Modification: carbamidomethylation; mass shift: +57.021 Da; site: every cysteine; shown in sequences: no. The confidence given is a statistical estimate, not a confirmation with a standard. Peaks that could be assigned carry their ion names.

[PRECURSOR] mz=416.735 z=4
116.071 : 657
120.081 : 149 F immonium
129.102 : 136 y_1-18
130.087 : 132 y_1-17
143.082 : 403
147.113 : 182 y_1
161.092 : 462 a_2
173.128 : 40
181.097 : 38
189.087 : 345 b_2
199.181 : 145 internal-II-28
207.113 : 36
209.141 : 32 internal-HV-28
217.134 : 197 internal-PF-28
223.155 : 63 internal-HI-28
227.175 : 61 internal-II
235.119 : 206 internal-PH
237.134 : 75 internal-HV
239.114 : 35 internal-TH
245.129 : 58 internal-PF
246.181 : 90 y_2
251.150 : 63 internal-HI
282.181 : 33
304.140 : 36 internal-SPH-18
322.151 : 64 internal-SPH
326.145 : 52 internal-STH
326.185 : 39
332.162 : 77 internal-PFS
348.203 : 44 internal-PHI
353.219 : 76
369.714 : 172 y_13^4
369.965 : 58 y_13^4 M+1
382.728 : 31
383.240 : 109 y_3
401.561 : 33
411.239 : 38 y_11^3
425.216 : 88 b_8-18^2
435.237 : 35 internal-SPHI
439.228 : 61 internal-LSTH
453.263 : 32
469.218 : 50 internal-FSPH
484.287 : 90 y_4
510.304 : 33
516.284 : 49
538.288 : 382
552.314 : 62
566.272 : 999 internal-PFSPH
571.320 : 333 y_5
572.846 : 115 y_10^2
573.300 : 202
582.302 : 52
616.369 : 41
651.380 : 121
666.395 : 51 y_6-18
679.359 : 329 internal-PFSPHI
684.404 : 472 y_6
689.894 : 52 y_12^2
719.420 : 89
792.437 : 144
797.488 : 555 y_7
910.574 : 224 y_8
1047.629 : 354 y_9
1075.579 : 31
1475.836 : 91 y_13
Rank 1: STPFSPHIILSTHVK, 0.99
PTMs: none
Cleavages seen: 13 of 14
Source protein: Exoribonuclease phosphorolytic domain-containing protein (SMACR_03807, A0A8S9A7A2)
Organism: Sordaria macrospora
Observed mass: 1662.911 Da
Order not fixed by the main ion series: S1-T2

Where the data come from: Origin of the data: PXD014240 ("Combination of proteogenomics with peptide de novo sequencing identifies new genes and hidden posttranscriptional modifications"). The specimen is from Sordaria macrospora. Experimental condition: strain: R19027 (wild type); genotype: wild type; genome: PRJNA391581; material: mycelium; time: 7 days; medium: BMM liquid medium; method: trypsin digestion, pH 8. The peptides come from proteins digested with trypsin.